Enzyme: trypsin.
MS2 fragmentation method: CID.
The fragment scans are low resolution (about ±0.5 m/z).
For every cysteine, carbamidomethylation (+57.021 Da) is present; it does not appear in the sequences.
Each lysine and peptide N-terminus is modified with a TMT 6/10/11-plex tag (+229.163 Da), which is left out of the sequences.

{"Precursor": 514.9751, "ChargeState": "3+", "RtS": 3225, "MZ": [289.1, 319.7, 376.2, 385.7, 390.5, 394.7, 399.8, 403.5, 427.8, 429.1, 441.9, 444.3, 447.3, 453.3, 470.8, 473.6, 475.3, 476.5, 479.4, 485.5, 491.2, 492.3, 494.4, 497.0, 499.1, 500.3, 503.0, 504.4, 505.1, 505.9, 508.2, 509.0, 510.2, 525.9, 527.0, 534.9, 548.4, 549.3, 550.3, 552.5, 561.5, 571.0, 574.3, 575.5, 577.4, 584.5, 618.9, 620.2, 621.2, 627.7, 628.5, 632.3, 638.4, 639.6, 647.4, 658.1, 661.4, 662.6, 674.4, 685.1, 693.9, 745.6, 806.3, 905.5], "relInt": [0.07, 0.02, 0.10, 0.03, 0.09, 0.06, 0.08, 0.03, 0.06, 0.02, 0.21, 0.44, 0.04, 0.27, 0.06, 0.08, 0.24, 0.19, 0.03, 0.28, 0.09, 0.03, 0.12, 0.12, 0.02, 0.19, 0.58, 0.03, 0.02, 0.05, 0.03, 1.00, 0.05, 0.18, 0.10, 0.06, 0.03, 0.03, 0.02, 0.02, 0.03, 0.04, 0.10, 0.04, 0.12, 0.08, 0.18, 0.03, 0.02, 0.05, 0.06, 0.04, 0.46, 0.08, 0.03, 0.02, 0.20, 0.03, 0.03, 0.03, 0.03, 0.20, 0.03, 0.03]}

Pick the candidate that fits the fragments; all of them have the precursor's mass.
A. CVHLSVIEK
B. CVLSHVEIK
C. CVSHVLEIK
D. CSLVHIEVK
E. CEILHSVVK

E, namely CEILHSVVK.

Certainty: 98%
Peak labels: 376.2 (y1) | 399.8 (y5(2+)) | 441.9 (b5(2+)) | 475.3 (y2) | 485.5 (b6(2+)) | 491.2 (a2) | 509.0 (precursor-H2O(3+)) | 525.9 (b7-H2O(2+)) | 574.3 (y3) | 575.5 (y3 iso1) | 577.4 (y8(2+)) | 632.3 (b3) | 661.4 (y4) | 745.6 (b4)